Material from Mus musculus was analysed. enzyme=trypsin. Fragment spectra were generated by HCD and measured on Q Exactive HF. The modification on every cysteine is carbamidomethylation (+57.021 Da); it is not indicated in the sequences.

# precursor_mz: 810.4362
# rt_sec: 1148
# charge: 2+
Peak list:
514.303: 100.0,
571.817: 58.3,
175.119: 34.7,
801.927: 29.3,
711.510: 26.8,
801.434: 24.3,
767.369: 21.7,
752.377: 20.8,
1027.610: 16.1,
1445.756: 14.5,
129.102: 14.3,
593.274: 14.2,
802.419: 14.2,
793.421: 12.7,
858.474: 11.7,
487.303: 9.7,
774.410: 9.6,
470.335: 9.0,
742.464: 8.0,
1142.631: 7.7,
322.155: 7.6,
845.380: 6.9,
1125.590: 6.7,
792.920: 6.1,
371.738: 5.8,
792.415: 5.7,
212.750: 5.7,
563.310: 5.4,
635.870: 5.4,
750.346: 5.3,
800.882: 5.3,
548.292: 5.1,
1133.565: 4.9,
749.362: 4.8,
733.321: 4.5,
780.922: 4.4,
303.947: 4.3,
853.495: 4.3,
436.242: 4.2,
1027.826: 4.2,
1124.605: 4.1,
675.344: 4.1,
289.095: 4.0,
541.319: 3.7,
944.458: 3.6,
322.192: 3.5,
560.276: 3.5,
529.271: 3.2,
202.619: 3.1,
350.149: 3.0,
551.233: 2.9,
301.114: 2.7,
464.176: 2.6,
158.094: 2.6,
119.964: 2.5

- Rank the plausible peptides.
  WYKN[Deamidated]GVEVRPSKR
Probability correct: 99%
Runners-up: none

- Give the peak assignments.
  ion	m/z
y1	175.119
y4	487.303
y6	742.464
y6²⁺	371.738
y9	1027.610
y9²⁺	514.303
y10	1142.631
y10²⁺	571.817
y11²⁺	635.870
b2	350.149
b4	593.274
b6	749.362
b9	1133.565
b12	1445.756
y1-NH3	158.094
y7-H2O	853.495
y10-H2O	1124.605
y10-NH3	1125.590
y10-NH3²⁺	563.310
a2	322.155
parent-H2O²⁺	801.434
parent-NH3²⁺	801.927